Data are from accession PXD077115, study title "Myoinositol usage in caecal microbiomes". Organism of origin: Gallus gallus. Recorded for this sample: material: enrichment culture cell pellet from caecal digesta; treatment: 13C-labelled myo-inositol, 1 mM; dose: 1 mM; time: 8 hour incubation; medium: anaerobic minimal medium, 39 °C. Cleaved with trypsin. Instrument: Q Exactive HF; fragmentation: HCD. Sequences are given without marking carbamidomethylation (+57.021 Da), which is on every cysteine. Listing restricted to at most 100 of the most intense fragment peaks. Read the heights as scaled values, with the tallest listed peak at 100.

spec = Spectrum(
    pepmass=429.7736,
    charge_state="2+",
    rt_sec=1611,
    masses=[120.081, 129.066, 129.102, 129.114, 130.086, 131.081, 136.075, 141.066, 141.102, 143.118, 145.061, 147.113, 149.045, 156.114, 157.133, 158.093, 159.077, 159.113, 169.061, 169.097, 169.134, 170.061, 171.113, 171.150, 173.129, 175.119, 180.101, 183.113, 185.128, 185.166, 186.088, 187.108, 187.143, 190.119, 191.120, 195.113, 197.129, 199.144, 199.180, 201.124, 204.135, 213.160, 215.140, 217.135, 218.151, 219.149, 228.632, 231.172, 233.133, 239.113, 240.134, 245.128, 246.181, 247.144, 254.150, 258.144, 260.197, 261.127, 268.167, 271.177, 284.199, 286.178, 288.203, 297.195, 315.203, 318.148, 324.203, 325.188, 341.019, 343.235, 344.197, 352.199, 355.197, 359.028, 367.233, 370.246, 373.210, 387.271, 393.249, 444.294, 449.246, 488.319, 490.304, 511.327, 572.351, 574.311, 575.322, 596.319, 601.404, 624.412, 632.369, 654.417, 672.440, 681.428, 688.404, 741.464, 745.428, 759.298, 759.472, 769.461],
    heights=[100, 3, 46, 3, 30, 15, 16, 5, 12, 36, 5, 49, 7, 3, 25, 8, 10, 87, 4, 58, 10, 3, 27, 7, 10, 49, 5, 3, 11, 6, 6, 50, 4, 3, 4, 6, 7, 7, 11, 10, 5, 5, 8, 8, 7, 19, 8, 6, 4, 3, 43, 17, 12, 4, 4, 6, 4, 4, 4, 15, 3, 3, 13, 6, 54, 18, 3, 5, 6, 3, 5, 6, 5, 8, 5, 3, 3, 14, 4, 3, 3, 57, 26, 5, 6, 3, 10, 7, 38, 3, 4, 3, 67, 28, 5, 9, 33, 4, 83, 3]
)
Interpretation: VSALTVLR (99%)
PTMs: none
Backbone bonds with an ion: 7 of 7
Stretches of unproven order: none
Peak assignments:
129.114: immonium R
158.093: y1-NH3
159.113: a2
169.097: b2-H2O
175.119: y1
187.108: b2
240.134: b3-H2O
258.144: b3
268.167: internal-ALT-H2O
271.177: y2-NH3
286.178: internal-ALT
288.203: y2
370.246: y3-NH3
373.210: internal-SALT
387.271: y3
488.319: y4
601.404: y5
672.440: y6
741.464: y7-H2O
759.472: y7